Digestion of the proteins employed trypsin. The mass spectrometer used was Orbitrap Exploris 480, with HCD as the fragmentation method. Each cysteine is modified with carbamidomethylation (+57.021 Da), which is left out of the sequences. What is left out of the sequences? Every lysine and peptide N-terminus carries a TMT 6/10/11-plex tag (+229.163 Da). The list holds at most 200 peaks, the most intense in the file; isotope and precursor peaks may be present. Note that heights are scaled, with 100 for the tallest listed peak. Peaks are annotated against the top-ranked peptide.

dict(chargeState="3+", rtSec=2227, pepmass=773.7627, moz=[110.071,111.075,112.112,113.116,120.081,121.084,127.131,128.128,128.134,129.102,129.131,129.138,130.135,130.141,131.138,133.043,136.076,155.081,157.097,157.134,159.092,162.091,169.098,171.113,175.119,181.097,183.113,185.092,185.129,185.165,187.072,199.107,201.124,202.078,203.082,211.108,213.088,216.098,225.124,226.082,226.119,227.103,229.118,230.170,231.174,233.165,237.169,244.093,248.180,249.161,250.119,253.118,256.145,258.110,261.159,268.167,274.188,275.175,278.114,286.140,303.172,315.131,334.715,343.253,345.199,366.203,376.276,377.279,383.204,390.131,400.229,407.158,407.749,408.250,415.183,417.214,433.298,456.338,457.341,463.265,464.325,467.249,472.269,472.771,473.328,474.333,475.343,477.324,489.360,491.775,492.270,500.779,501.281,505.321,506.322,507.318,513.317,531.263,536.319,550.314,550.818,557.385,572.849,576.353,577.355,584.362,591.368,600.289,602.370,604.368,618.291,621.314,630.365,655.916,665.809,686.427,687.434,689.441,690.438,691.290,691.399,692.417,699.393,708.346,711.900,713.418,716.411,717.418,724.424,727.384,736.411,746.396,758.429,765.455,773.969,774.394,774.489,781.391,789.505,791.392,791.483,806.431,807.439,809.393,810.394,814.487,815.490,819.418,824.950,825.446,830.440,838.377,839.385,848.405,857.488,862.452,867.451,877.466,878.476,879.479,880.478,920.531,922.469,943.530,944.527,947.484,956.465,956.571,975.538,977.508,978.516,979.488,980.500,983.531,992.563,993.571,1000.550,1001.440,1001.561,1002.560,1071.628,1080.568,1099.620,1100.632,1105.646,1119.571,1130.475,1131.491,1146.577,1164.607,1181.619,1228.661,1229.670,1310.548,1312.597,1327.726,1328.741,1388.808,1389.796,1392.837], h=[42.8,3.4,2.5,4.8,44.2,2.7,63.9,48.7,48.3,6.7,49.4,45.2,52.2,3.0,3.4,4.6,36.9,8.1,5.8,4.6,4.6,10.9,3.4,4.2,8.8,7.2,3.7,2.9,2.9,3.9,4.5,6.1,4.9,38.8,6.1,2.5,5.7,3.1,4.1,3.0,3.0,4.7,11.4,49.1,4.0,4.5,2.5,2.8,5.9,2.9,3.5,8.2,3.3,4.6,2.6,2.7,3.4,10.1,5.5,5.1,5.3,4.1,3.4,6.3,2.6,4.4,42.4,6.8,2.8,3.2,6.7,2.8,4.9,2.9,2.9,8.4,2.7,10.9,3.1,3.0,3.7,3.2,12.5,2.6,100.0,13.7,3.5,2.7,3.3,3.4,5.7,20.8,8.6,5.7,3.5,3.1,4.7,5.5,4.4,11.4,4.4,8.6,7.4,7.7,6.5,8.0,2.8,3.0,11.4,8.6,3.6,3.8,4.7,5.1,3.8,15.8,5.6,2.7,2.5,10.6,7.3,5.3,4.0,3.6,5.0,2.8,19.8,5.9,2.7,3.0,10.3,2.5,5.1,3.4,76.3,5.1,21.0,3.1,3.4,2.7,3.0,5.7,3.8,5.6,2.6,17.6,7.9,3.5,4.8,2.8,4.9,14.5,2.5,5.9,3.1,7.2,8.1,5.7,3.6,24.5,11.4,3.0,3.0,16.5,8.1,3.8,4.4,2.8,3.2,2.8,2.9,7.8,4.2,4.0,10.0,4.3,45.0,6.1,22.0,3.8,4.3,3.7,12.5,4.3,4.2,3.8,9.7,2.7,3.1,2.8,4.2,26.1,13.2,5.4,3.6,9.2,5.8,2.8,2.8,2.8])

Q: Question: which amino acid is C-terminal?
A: Lysine, written K.

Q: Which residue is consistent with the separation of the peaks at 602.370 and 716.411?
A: A gap of 114.041 fits asparagine (N), residue mass 114.043.

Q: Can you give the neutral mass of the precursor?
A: 2318.266 Da, calculated as (m/z − 1.00728) × 3.

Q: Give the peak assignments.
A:
mz,ion
127.131,tag reporter
128.128,tag reporter
128.134,tag reporter
129.102,internal GV-CO
129.131,tag reporter
129.138,tag reporter
130.135,tag reporter
130.141,tag reporter
131.138,tag reporter
136.076,imm Y
157.097,internal GV
187.072,internal EG
199.107,internal EP-CO
201.124,internal VE-CO
211.108,internal VE-H2O
216.098,internal NE-CO
226.082,internal NE-H2O
227.103,internal EP
229.118,internal VE
230.170,whole tag
231.174,whole tag isotope
237.169,y2++
244.093,internal NE
250.119,internal YN-CO
258.110,internal EQ
278.114,internal YN
286.140,internal EGV
315.131,internal QEG
343.253,b1
376.276,y1
377.279,y1 isotope
407.158,internal YNE
415.183,internal EGVE
456.338,b2
457.341,b2 isotope
473.328,y2
474.333,y2 isotope
557.385,b3
584.362,y3-H2O
602.370,y3
686.427,b4
687.434,b4 isotope
699.393,y4-NH3
716.411,y4
717.418,y4 isotope
814.487,b5
815.490,b5 isotope
862.452,y5-NH3
879.479,y5
880.478,y5 isotope
943.530,b6
944.527,b6 isotope
975.538,y6-NH3
983.531,b7-NH3
992.563,y6
993.571,y6 isotope
1000.550,b7
1001.561,b7 isotope
1002.560,b7 2nd isotope
1071.628,a8
1099.620,b8
1100.632,b8 isotope
1228.661,b9
1229.670,b9 isotope
1327.726,b10
1328.741,b10 isotope

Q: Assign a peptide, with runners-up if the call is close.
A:
#1 LITEQEGVEVIYNEPK - firm